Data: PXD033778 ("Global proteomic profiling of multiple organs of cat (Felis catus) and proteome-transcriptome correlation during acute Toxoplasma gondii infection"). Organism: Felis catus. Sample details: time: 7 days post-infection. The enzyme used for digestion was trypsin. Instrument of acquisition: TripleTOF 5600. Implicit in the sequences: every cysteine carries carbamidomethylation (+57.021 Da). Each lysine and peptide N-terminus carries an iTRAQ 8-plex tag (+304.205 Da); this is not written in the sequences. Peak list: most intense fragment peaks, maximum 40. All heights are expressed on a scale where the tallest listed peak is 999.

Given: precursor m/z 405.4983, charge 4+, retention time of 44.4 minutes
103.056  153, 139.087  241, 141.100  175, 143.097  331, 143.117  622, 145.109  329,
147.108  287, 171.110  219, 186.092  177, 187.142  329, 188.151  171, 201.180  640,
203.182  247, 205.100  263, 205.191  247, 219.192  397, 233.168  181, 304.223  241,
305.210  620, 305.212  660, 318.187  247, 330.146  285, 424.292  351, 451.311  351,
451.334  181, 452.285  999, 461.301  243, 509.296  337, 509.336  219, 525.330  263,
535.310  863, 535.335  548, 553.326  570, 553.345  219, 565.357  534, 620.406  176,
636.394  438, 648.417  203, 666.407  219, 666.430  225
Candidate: FTLFGIANK (0.99)
Monoisotopic mass: 1617.9704 Da
Error: -3.9 ppm
Matched intensity: 28%
Backbone bonds with an ion: 5 of 8
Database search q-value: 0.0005
Species: Felis catus
Residues the ladder does not order: F1-T2, F4-I6
Assignments:
  451.311 y1 +K
  565.357 y2 +N
  636.394 y3 +A
  553.326 b2 +FT
  666.407 b3 +L
  535.310 b2-H2O
  525.330 a2
  305.210 intact tag